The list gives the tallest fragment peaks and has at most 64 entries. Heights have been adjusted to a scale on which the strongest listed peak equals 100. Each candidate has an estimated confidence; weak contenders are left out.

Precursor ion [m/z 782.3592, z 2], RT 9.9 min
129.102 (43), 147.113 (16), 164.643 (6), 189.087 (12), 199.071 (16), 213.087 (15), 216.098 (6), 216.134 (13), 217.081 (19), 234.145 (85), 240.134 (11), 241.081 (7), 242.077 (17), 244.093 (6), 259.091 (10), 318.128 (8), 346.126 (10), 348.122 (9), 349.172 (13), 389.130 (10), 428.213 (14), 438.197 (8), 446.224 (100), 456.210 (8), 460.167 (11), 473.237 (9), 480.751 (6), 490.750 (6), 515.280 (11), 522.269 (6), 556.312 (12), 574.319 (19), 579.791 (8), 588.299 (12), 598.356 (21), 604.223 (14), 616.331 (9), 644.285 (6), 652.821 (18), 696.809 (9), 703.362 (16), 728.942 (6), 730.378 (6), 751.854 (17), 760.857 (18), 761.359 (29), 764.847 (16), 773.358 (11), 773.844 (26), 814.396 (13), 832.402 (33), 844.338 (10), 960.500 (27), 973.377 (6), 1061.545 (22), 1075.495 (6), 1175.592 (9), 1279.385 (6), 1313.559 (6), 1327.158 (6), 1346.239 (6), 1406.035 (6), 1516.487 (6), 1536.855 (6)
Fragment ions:
129.102 y1-H2O
147.113 y1
213.087 int PD
216.098 int NT
216.134 y2-H2O
234.145 y2
241.081 int EE-H2O
242.077 b2-H2O
244.093 int EN
259.091 int EE
349.172 y3
389.130 b3
428.213 y4-H2O
446.224 y4
473.237 int ENTK
480.751 y8^2
515.280 int KEEK
522.269 y9-H2O^2
556.312 y5-H2O
574.319 y5
579.791 y10-NH3^2
588.299 y10^2
604.223 b5
652.821 y11^2
703.362 y6
773.358 parent-H2O^2
773.844 parent-NH3^2
814.396 y7-H2O
832.402 y7
844.338 b7-NH3
960.500 y8
973.377 b8-NH3
1061.545 y9
1175.592 y10
1313.559 b11-NH3
Best match: (carb)-SEENTKEEKPDSK
Confidence: near certain, 99%
Matched intensity: 68%
Measured neutral mass: 1562.704 Da
Order not fixed by the main ion series: S1-E2

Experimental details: Sample: Homo sapiens. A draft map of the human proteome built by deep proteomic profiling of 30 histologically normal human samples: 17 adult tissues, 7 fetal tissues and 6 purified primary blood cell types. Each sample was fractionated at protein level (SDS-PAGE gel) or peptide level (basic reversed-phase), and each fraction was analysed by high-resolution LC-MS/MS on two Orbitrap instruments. Experimental condition: clinical group: histologically normal; time: fetal; material: ovary; extract: basic reversed-phase peptide fractionation; method: basic reversed-phase fractionation, LTQ Orbitrap Elite; fraction: 20. Digested with trypsin. Method used for fragmentation: HCD.